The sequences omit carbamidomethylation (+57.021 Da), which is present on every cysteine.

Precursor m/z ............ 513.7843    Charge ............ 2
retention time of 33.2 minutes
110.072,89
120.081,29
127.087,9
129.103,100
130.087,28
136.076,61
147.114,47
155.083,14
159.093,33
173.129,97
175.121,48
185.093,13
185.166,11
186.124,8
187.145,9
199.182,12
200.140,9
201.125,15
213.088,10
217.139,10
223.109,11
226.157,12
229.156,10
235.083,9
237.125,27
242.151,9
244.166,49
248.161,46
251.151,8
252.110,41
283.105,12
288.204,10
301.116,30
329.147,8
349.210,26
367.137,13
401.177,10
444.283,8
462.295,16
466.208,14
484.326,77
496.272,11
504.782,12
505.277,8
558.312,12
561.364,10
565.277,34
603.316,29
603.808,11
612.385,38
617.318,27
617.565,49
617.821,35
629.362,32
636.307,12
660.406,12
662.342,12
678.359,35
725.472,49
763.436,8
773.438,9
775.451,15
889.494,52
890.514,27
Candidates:
#1 HNDVVLTTK (firm)
Modifications: none; Chemical formula: C44H75N13O15; Precursor mass error: +3.4 ppm; Cleavages seen: 8 of 8; Organism: Homo sapiens; Precursor neutral mass: 1025.554 Da; Order taken from the database: none
Assignments:
147.114 → y1
248.161 → y2
349.210 → y3
462.295 → y4
561.364 → y5
775.451 → y7
889.494 → y8
252.110 → b2
367.137 → b3
466.208 → b4
565.277 → b5
678.359 → b6
129.103 → y1-H2O
130.087 → y1-NH3
444.283 → y4-H2O
235.083 → b2-NH3
504.782 → parent-H2O^2+
505.277 → parent-NH3^2+
329.147 → int. NDV
110.072 → imm(H)

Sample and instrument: Taxon: Homo sapiens. The data were collected using HCD fragmentation.